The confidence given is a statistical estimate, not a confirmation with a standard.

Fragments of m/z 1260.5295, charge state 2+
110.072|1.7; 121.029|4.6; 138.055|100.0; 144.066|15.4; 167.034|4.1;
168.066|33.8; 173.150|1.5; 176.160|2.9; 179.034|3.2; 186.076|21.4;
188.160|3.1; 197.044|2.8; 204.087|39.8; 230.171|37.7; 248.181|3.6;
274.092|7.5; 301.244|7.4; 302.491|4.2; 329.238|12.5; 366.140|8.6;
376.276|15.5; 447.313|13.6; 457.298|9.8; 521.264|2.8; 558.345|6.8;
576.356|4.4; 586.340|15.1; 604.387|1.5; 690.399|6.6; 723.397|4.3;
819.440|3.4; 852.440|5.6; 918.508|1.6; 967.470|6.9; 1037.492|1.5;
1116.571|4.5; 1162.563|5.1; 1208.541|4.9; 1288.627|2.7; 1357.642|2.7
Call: (tmt)-VQEHEDS(ph)GDS(ph)EVENEAK(tmt)
Conf.: 0.99
Elemental formula: C91[13C]8H158N24[15N]2O46P2 | Theoretical neutral mass: 2519.0508 Da | Error: -2.5 ppm | Share of listed intensity explained: 38% | Source protein: U3 small nucleolar RNA-associated protein 18 homolog (UTP18, Q9Y5J1) | Protein positions: 115-131 | Protein's organism: Homo sapiens | Residues the ladder does not order: S7-E11
Peak assignments:
110.072: immonium H
230.171: tag ion
301.244: a1
329.238: b1
376.276: y1
447.313: y2
457.298: b2
558.345: a3
576.356: y3
586.340: b3
690.399: y4
723.397: b4
819.440: y5
852.440: b5
918.508: y6
967.470: b6
1116.571: y8-H3PO4
1208.541: b9-H3PO4
1288.627: y10-H3PO4

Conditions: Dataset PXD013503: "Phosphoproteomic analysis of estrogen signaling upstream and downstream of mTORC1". Biological source: Homo sapiens. Sample details: strain: MCF-7; material: cells; mixed conditions: estrogen; estrogen plus rapamycin. The instrument used was Q Exactive.